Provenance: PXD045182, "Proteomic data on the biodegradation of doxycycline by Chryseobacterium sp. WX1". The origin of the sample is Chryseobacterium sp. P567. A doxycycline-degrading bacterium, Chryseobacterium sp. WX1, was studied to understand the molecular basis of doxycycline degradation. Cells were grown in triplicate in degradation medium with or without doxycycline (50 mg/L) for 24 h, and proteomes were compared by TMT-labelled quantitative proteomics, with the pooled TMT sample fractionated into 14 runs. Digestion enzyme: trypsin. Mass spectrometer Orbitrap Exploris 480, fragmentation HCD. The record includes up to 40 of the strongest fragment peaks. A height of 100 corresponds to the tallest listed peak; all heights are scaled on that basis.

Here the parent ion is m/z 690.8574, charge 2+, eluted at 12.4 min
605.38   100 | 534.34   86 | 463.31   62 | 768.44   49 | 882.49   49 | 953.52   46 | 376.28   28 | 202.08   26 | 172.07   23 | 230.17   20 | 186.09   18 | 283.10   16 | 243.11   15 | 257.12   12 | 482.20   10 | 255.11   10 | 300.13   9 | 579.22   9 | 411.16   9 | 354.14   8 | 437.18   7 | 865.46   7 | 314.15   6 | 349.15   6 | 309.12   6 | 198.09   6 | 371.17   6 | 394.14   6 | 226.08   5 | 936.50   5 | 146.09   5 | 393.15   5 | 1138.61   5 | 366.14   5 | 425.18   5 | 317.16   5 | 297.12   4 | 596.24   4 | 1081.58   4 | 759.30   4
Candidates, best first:
- GNAGQANYAASK(tmt) (confident)
Precursor error: +0.4 ppm
Bonds covered: 10 of 11
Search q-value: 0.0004
Stretches of unproven order: G1-N2
Peak labels:
376.28 → y1
463.31 → y2
534.34 → y3
605.38 → y4
768.44 → y5
882.49 → y6
953.52 → y7
1081.58 → y8
1138.61 → y9
172.07 → b2
243.11 → b3
300.13 → b4
865.46 → y6-NH3
936.50 → y7-NH3
226.08 → b3-NH3
283.10 → b4-NH3
411.16 → b5-NH3
482.20 → b6-NH3
596.24 → b7-NH3
759.30 → b8-NH3
186.09 → internal NA
257.12 → internal AGQ
314.15 → internal QAN
349.15 → internal ANY
371.17 → internal NAGQ
230.17 → tag ion